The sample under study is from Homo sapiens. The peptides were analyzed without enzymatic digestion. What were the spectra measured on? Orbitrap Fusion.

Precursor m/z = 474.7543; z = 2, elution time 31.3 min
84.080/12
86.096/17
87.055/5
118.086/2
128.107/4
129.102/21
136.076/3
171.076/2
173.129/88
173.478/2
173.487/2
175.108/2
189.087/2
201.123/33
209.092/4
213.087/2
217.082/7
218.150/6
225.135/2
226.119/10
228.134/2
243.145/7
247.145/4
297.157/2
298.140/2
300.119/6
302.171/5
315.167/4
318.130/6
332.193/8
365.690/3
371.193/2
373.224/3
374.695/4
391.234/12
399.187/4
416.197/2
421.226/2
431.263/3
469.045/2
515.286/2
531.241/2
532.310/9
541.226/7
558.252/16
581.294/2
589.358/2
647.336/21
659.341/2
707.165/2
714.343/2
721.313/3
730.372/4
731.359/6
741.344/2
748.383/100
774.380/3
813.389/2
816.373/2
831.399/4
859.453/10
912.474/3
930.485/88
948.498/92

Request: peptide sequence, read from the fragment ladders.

The precursor ion at m/z 474.7543 carries charge 2+, so its neutral mass is 947.494 Da.

In the y series, reading runs from the C-terminus and begins at water plus a proton (19.018):
y2 218.150: +199.132 = possibly A + K (order not shown)
y3 332.193: +114.043 = N
y4 431.263: +99.070 = V
y5 532.310: +101.047 = T
y6 647.336: +115.026 = D
y7 748.383: +101.047 = T
Subtract the last y ion from the whole peptide (MH+): 200.12 = possibly L/I + S, or T + V (order not shown)

Start at 1.007 (a proton) and follow the b series from the N-terminus:
b2 201.123: +200.116 = possibly L/I + S, or T + V (order not shown)
b3 302.171: +101.048 = T
b? 731.359: +429.188 = a gap of unknown composition
b? 859.453: +128.094 = K
Going from the last b ion to the whole peptide (MH+ minus water): 71.04 = A

The steps fix <gap 200.116>TDTVNKA, where a mass stands for residues that they leave open.

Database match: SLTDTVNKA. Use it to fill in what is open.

200.116 = SL (calculated 200.116)
Calculated mass 947.492 Da; observed 947.494 Da.

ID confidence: 0.99
Peak assignments:
y(2): 218.150
y(3): 332.193
y(4): 431.263
y(5): 532.310
y(6): 647.336
y(7): 748.383
y(7)^2: 374.695
b(2): 201.123
b(3): 302.171
b(7): 731.359
b(8): 859.453
y(3)-NH3: 315.167
y(5)-NH3: 515.286
y(7)-H2O: 730.372
y(7)-H2O^2: 365.690
b(4)-H2O: 399.187
b(8)-H2O^2: 421.226
a(2): 173.129
prec: 948.498
int. TD-CO: 189.087
int. TD: 217.082
int. NK: 243.145
int. TDT-H2O: 300.119
int. TDT: 318.130
immonium K-NH3: 84.080
immonium L/I: 86.096
immonium N: 87.055
Likely interfering peptide: KVYPDGNGV/2 at m/z 474.74, with y(1) 118.086, y(2) 175.108, b(3) 391.234, y(6) 558.252, y(7) 721.313, b(7) 774.380, b(8) 831.399